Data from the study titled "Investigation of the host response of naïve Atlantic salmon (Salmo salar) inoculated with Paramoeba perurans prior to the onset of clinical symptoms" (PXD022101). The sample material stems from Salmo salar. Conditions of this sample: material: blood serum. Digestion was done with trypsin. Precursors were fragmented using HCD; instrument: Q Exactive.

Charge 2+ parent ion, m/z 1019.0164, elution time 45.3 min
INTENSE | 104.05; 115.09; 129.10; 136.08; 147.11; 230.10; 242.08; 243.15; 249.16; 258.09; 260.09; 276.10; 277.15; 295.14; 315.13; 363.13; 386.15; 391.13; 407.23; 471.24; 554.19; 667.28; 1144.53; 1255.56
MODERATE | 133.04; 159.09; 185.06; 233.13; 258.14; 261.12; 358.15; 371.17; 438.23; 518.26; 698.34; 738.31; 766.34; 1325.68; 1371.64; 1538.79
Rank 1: AGPC[Carbamidomethyl]IGGVIFFHETLYQK
Confidence: 0.90
Formula: C95H141N23O25S; Precursor mass error: -0.4 ppm; Intensity explained: 22%; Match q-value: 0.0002; Order taken from the database: A1-C4, G6-V8, I9-L15, Y16-Q17
Annotated peaks:
136.08,Imm-Y
386.15,b4
147.11,y1
129.10,y1-H2O
1538.79,y13
438.23,y3
258.14,y2-NH3
1325.68,y10
133.04,Imm-C(cam)
358.15,a4
Further peaks fit a co-eluting peptide: DSGMYLVQPDSFYQPYK, charge 2, m/z 1019.46; its peaks: b3 260.09, b4 391.13, y3 407.23, b5 554.19, b6 667.28, y5 698.34, b7 766.34, y9 1144.53